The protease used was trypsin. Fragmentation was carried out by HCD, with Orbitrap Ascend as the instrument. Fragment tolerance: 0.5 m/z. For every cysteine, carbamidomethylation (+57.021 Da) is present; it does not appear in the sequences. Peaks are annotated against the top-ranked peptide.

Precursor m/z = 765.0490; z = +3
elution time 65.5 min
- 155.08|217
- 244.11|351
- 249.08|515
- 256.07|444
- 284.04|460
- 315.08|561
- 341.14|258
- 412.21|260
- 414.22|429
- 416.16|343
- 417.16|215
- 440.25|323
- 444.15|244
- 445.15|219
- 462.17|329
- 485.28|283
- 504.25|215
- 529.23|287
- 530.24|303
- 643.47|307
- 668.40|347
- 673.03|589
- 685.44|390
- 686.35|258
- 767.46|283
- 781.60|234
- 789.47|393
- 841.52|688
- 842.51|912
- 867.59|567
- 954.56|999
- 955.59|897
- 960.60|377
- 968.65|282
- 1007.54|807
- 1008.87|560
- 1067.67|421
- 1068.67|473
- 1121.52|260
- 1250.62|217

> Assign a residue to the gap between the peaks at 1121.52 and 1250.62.
The gap amounts to 129.10; the matching residue is glutamate (E) at residue mass 129.04.

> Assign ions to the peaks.
1007.54 -> y8, 673.03 -> y17³⁺, 867.59 -> y15²⁺, 1008.87 -> y17²⁺, 249.08 -> a2, 789.47 -> y13²⁺, 960.60 -> y16²⁺, 530.24 -> y4, 1121.52 -> y9, 781.60 -> y6, 1250.62 -> y10, 155.08 -> y1, 504.25 -> y8²⁺

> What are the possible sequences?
{"LYPWGVVEVENPEHNDFLK(+8.01)": "firm, 99%"}

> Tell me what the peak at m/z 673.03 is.
At m/z 673.03: y17³⁺, corresponding to the last 17 residues (PWGVVEVENPEHNDFLK), charge 3+.

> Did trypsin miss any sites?
No site was missed.

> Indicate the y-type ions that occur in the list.
y1, y4, y6, y8, y9, y10, y13, y15, y16 and y17.

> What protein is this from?
Septin-2 (SEPTIN2, Q15019), residues 257 to 275.